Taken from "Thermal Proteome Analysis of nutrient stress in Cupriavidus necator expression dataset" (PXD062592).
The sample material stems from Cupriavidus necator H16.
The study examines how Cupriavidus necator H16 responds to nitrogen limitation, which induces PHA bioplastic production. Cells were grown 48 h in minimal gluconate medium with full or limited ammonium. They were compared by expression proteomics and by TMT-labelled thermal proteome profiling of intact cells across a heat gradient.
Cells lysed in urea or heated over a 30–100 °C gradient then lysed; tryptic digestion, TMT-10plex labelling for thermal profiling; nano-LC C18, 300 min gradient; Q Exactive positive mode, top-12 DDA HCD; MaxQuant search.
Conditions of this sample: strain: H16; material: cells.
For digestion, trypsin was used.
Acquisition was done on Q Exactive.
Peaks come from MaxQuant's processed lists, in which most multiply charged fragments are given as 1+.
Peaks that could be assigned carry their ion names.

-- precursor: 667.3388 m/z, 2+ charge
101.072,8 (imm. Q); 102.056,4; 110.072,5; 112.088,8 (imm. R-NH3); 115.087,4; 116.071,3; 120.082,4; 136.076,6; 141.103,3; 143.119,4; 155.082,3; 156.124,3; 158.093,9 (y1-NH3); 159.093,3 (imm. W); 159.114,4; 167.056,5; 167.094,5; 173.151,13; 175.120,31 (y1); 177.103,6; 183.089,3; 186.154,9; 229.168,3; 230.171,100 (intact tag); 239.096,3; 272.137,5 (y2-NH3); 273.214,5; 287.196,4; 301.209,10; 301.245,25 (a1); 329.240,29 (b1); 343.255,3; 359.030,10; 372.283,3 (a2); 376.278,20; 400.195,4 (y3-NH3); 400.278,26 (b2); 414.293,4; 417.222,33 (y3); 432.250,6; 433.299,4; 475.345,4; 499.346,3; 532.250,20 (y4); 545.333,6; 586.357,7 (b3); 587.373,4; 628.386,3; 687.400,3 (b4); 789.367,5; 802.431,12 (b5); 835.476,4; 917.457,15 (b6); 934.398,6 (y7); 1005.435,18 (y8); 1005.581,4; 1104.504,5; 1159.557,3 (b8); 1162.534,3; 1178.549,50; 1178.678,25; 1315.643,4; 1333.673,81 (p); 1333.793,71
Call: [TMT6plex]-VAWTDDQNR
Match confidence: 99%
Elemental formula: C54[13C]4H89N16[15N]O19
Calculated mass: 1332.6625 Da
Error: +0.4 ppm
Explained intensity: 57%
Bond coverage: 7 of 8
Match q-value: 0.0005
From protein: Glutamate dehydrogenase (gdhA2, Q0JZU7)
Position in protein: 64-72
Organism: Cupriavidus necator
Residues the ladder does not order: Q7-N8